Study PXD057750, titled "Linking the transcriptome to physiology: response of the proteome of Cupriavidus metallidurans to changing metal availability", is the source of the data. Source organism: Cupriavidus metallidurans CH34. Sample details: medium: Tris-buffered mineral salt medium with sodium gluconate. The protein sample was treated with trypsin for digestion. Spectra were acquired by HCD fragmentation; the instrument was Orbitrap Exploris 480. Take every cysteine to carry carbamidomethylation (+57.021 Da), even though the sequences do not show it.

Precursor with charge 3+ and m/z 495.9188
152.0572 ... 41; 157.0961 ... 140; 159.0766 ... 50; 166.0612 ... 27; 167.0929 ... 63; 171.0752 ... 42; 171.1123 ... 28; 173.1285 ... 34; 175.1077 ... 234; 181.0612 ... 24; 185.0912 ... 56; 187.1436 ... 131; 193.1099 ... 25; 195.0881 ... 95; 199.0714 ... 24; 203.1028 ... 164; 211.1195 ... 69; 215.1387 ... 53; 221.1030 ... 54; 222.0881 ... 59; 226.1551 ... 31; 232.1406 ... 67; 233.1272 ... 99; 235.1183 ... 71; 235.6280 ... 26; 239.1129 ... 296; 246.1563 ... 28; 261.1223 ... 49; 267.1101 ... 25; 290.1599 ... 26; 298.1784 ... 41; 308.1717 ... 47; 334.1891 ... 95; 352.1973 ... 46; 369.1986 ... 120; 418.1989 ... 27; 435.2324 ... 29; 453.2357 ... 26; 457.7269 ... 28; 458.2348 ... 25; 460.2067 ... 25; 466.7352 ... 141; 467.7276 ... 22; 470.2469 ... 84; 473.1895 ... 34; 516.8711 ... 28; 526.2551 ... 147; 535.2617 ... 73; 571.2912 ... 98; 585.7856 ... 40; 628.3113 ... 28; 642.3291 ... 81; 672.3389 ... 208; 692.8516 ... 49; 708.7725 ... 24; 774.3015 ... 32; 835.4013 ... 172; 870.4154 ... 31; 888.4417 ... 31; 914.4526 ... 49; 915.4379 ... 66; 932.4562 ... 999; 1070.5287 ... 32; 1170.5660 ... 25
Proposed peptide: TTITHPYTTTHGR
Conf.: 0.99
PTMs: none | Monoisotopic mass: 1484.7372 Da | Mass error: -1.8 ppm | Matched intensity: 80% | Cleavages seen: 11 of 12 | Protein's organism: Cupriavidus metallidurans | Stretches of unproven order: G12-R13
Identified fragments: 167.0929 = int. HG-CO | 175.1077 = a2 | 185.0912 = b2-H2O | 187.1436 = int. TI-CO | 195.0881 = int. HG | 203.1028 = b2 | 211.1195 = int. TH-CO | 215.1387 = int. TI | 221.1030 = int. TH-H2O | 232.1406 = y2 | 233.1272 = int. PY-CO | 235.1183 = int. HP | 235.6280 = y4++ | 239.1129 = int. TH | 261.1223 = int. PY | 298.1784 = b3-H2O | 334.1891 = int. ITH-H2O | 352.1973 = int. ITH | 369.1986 = y3 | 457.7269 = y8-H2O++ | 458.2348 = b8++ | 466.7352 = y8++ | 470.2469 = y4 | 526.2551 = y9-H2O++ | 535.2617 = y9++ | 571.2912 = y5 | 585.7856 = y10++ | 642.3291 = y11++ | 672.3389 = y6 | 692.8516 = y12++ | 835.4013 = y7 | 914.4526 = y8-H2O | 915.4379 = y8-NH3 | 932.4562 = y8 | 1170.5660 = y10